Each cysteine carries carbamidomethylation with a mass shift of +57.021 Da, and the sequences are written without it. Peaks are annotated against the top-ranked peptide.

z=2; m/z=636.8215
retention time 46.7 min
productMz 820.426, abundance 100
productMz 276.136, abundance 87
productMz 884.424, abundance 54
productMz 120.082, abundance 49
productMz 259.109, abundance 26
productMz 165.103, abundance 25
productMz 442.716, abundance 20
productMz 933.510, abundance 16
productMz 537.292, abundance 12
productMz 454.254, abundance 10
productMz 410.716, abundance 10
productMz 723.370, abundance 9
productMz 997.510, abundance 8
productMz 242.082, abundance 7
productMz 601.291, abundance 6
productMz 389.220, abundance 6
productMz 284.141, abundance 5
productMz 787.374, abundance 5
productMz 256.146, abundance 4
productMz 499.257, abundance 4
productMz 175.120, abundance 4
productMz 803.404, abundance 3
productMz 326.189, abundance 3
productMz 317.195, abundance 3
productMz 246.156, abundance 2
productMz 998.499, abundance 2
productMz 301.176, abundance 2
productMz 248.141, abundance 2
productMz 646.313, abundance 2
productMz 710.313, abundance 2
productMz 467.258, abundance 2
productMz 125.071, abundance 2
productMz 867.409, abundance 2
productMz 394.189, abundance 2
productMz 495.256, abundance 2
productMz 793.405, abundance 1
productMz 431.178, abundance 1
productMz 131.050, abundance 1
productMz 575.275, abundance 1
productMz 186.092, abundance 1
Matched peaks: 175.120 y1, 246.156 y2, 317.195 y3, 454.254 y4, 601.291 y5, 787.374 y6, 394.189 y6++, 884.424 y7, 442.716 y7++, 997.510 y8, 499.257 y8++, 276.136 b2, 389.220 b3, 537.292 y5-CH4SO, 723.370 y6-CH4SO, 820.426 y7-CH4SO, 410.716 y7-CH4SO++, 933.510 y8-CH4SO, 467.258 y8-CH4SO++, 259.109 b2-NH3, 248.141 a2, 256.146 int. PW-CO, 284.141 int. PW, 431.178 int. PWM[Oxidation], 710.313 int. PWM[Oxidation]HAA, 120.082 immonium F
Top candidate: FQIPWM[Oxidation]HAAR
ID confidence: 99%
Elemental formula: C59H85N17O13S
Theoretical neutral mass: 1271.6233 Da
Precursor mass error: +4.0 ppm
Protein: Interferon regulatory factor 2 (IRF2, P14316)
Residues: 34-43
Protein's organism: Homo sapiens
Stretches of unproven order: F1-Q2

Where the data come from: Sample organism: Homo sapiens. Fragmentation used: HCD.